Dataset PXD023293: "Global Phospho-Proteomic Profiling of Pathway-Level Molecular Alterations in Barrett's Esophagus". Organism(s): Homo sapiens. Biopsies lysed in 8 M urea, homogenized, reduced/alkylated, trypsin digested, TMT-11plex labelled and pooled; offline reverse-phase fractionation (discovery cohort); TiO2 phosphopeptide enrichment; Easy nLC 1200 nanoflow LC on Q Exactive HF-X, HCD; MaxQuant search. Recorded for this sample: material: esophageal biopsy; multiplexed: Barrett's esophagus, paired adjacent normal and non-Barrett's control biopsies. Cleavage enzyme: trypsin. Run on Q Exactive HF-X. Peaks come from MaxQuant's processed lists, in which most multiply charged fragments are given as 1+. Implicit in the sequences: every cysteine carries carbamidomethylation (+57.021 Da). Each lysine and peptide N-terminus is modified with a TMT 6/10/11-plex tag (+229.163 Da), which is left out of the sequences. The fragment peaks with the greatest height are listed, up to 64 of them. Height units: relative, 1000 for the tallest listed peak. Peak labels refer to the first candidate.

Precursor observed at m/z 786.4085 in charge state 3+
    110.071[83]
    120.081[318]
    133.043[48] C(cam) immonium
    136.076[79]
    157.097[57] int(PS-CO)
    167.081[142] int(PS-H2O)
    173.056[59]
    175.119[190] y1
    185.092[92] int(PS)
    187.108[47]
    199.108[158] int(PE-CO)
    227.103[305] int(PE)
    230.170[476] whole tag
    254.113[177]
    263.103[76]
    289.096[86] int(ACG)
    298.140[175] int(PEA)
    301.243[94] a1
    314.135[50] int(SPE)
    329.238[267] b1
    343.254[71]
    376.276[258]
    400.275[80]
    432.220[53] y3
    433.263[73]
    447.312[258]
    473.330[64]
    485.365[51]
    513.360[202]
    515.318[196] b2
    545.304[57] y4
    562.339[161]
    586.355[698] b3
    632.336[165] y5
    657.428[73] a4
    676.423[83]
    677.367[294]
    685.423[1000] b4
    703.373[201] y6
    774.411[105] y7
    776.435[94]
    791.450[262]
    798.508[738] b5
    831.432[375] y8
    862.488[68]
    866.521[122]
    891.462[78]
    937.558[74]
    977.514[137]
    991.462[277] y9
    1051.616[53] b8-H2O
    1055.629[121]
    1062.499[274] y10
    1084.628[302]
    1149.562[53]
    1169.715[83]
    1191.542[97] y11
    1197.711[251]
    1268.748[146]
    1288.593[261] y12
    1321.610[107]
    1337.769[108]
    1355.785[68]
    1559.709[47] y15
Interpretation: VWAVLPSSPEACGAASLQER
How sure: very high
Theoretical neutral mass: 2356.2048 Da; Precursor error: -0.5 ppm; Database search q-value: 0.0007; Source protein: Iron-sulfur cluster assembly factor IBA57, mitochondrial (IBA57, Q5T440)